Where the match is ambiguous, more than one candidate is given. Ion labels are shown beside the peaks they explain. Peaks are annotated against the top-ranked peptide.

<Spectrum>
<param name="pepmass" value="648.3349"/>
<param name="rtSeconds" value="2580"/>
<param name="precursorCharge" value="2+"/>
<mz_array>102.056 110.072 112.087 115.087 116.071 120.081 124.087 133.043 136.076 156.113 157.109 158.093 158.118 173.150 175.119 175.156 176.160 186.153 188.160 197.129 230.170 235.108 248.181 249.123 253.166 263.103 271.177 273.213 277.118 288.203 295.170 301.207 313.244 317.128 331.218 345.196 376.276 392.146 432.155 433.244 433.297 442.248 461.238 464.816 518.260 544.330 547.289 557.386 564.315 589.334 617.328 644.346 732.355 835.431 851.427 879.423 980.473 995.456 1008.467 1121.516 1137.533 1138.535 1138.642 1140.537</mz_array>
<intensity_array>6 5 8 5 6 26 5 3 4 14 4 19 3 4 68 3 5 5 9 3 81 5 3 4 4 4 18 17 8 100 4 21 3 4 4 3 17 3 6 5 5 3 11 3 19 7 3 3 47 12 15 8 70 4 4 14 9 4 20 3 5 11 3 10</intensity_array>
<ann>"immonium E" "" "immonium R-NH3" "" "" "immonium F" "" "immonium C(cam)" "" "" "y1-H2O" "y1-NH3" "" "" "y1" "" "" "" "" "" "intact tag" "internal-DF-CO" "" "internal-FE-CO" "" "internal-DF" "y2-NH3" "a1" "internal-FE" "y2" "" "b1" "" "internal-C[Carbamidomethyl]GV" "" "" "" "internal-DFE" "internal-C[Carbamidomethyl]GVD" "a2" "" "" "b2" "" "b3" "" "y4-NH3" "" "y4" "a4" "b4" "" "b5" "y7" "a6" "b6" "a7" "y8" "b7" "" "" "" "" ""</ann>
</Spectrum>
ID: [TMT6plex]-AC[Carbamidomethyl]GVDFEIR, probability 0.99
Modifications: a TMT 6/10/11-plex tag on the N-terminus and carbamidomethylation on C2 | Precursor error: +0.8 ppm | Share of listed intensity explained: 79% | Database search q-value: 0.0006 | Protein: Beta-arrestin-2 (Arrb2, Q91YI4) | Residues: 140-148 | Neutral mass: 1294.655 Da | Stretches of unproven order: none

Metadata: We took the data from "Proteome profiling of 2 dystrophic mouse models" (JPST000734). Sample from Mus musculus. Experimental condition: strain: C57BL/6 background; material: tibialis anterior muscle; health: mixed: healthy and Duchenne muscular dystrophy models; time: 16 weeks of age; multiplexed genotypes: wild type, mdx, mdx52 (3 mice each); fraction: IEF fraction 38. Proteins were proteolysed with trypsin. The mass spectrometer used was Q Exactive, with HCD as the fragmentation method.